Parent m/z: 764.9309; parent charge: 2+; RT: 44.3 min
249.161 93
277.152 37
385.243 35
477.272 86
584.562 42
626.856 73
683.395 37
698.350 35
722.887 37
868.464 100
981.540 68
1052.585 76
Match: YLK(lac)ALGIHQTGQK, probability 0.90
PTMs: lactylation on K3; Formula: C69H113N19O20; Matched intensity: 89%; Backbone bonds with an ion: 6 of 12; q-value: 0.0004; Taxon: Homo sapiens; Neutral mass: 1527.847 Da
Annotation: {"a2": 249.16, "b2": 277.15, "internal-LK(lac)A": 385.24, "b3": 477.27, "y11++": 626.86, "y12++": 683.40, "y6": 698.35, "y8": 868.46, "y9": 981.54, "y10": 1052.59}

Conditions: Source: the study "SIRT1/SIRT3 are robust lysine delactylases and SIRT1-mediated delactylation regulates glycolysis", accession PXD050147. Sample species: Homo sapiens. Recorded for this sample: strain: HepG2; material: cells; health: hepatoblastoma; genotype: SIRT1 knockout; extract: lysine lactylation peptide enrichment (pan anti-Kla). Protein cleavage by trypsin. Setup: Q Exactive HF, HCD.